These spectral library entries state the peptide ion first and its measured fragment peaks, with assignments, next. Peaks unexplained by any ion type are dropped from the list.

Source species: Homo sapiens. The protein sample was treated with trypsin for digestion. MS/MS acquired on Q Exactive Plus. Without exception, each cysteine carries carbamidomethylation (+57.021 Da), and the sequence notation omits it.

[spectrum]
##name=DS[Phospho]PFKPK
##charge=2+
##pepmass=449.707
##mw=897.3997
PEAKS
129.102 (86%) = y1-H2O
130.084 (17%) = y1-NH3
147.113 (25%) = y1
185.055 (10%) = b2-H3PO4
226.154 (26%) = y2-H2O
244.164 (67%) = y2
308.693 (15%) = y5++
343.205 (18%) = y6-H3PO4++
372.258 (11%) = y3
400.717 (100%) = precursor-H3PO4++
519.329 (27%) = y4
616.382 (19%) = y5
Confidence: 0.99

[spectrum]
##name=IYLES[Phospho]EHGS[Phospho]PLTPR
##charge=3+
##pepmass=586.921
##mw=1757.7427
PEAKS
136.075 (100%) = Imm-Y
175.119 (17%) = y1
215.138 (9%) = internal LT
249.159 (96%) = a2
255.144 (7%) = y2-NH3
272.170 (62%) = y2
277.154 (26%) = b2
373.218 (18%) = y3
423.731 (10%) = y8-H3PO4++
472.718 (7%) = y8++
565.343 (10%) = y5-H2O
571.751 (22%) = y10-H3PO4++
583.354 (72%) = y5
692.814 (30%) = y12-H3PO4++
709.397 (31%) = y7-H3PO4
774.347 (15%) = y13-H3PO4++
846.459 (10%) = y8-H3PO4
Confidence: 0.99